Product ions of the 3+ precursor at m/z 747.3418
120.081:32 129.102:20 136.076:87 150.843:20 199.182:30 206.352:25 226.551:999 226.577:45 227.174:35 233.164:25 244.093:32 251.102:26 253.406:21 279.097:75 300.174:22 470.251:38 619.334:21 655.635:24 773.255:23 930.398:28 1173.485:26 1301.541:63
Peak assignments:
  470.251 y4
  930.398 y8
  1173.485 y10
  1301.541 y12
  279.097 b2
  251.102 a2
  120.081 imm. F
  136.076 imm. Y
Suggested sequence: YDLFSSLLGANEDETDGHTR [0.90]
Modifications: none; Chemical formula: C95H142N26O37; Precursor error: +0.3 ppm; Matched intensity: 22%; Cleavages seen: 5 of 19; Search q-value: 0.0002; Source protein: Cytochrome P450 (FOMPIDRAFT_149332, S8FAZ6); Location: 257-276; Measured neutral mass: 2239.004 Da

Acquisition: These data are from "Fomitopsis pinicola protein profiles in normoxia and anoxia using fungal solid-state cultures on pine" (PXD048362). Sampled organism(s): Fomitopsis pinicola. Peptides were generated by digestion with trypsin. Instrument of acquisition: Orbitrap Exploris 480.